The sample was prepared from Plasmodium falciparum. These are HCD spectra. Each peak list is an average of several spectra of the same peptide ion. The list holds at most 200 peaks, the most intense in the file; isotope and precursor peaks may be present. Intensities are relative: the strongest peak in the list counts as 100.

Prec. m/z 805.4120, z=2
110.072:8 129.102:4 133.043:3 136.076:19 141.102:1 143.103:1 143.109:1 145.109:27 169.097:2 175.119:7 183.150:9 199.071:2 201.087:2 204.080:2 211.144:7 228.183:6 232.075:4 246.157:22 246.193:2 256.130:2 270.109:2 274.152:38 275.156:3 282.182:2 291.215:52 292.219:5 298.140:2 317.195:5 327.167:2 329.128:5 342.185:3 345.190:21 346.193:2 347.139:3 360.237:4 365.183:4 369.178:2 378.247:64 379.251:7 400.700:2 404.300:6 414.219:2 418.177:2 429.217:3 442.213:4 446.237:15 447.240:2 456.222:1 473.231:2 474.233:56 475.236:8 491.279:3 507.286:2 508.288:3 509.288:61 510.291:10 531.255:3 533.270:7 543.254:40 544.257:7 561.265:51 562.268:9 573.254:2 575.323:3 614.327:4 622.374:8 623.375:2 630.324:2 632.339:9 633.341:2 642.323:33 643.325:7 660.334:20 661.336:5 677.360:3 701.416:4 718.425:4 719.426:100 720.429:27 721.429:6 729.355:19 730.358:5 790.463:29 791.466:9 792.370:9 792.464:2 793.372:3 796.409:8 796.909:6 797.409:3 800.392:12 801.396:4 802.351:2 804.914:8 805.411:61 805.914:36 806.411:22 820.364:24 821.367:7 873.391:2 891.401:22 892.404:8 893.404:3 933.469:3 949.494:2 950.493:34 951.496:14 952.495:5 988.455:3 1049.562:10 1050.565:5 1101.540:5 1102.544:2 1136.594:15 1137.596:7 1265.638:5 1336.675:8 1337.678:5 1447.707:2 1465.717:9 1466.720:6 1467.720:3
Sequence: (+144.10)-EAESVC(+57.02)APIMSK(+144.10), near certain, 99%
Order not shown by the fragments: none
Explained peaks:
- 133.043: immonium C(cam)
- 141.102: int(AP-CO)
- 145.109: cleaved tag
- 169.097: int(AP)
- 183.150: int(PI-CO)
- 201.087: int(AE)
- 204.080: int(C(+57.02)A-CO)
- 211.144: int(PI)
- 232.075: int(C(+57.02)A)
- 246.157: a1
- 274.152: b1
- 275.156: b1 isotope
- 282.182: int(API)
- 291.215: y1
- 292.219: y1 isotope
- 317.195: a2
- 329.128: int(C(+57.02)AP)
- 342.185: int(PIM)
- 345.190: b2
- 346.193: b2 isotope
- 347.139: int(SVC(+57.02))
- 360.237: y2-H2O
- 378.247: y2
- 379.251: y2 isotope
- 418.177: int(SVC(+57.02)A)
- 429.217: int(PIMS)
- 442.213: int(C(+57.02)API)
- 446.237: a3
- 447.240: a3 isotope
- 456.222: b3-H2O
- 474.233: b3
- 475.236: b3 isotope
- 491.279: y3-H2O
- 509.288: y3
- 510.291: y3 isotope
- 533.270: a4
- 543.254: b4-H2O
- 544.257: b4-H2O isotope
- 561.265: b4
- 562.268: b4 isotope
- 622.374: y4
- 623.375: y4 isotope
- 632.339: a5
- 633.341: a5 isotope
- 642.323: b5-H2O
- 643.325: b5-H2O isotope
- 660.334: b5
- 661.336: b5 isotope
- 701.416: y5-H2O
- 719.426: y5
- 720.429: y5 isotope
- 721.429: y5 2nd isotope
- 790.463: y6
- 791.466: y6 isotope
- 792.370: a6
- 792.464: y6 2nd isotope
- 793.372: a6 isotope
- 796.409: precursor-H2O^2
- 796.909: precursor-H2O^2 isotope
- 797.409: precursor-H2O^2 2nd isotope
- 802.351: b6-H2O
- 805.411: precursor^2
- 805.914: precursor^2 isotope
- 806.411: precursor^2 2nd isotope
- 820.364: b6
- 821.367: b6 isotope
- 873.391: b7-H2O
- 891.401: b7
- 892.404: b7 isotope
- 893.404: b7 2nd isotope
- 933.469: y7-NH3
- 950.493: y7
- 951.496: y7 isotope
- 952.495: y7 2nd isotope
- 988.455: b8
- 1049.562: y8
- 1050.565: y8 isotope
- 1101.540: b9
- 1102.544: b9 isotope
- 1136.594: y9
- 1137.596: y9 isotope
- 1265.638: y10
- 1336.675: y11
- 1337.678: y11 isotope